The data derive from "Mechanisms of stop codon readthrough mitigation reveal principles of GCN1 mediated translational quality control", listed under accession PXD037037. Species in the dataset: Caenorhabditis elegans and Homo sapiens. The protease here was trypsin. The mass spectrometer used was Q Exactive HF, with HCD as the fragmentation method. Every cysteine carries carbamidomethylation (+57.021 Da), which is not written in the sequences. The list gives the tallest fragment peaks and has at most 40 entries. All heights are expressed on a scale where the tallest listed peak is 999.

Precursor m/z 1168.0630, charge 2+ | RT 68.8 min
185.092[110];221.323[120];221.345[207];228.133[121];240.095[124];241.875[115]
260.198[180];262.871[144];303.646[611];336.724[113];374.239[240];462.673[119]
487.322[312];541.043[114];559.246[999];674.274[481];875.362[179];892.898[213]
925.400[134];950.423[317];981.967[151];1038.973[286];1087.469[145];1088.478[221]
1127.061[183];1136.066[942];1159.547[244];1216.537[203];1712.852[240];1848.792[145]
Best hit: TREGN(+0.98)DLYHEM(+15.99)IESGVINLK, fairly confident
Monoisotopic mass: 2334.1162 Da; Backbone bonds with an ion: 9 of 19; Taxon: Homo sapiens; Order taken from the database: T1-N5, L7-Y8, M11-G15, L19-K20
Peak annotations: 228.13: internal IN, 260.20: y2, 374.24: y3, 487.32: y4, 559.25: b5, 674.27: b6, 875.36: b15++, 950.42: b8, 1087.47: b9, 1136.07: parent-CH4SO++, 1159.55: parent-NH3++, 1216.54: b10, 1848.79: b16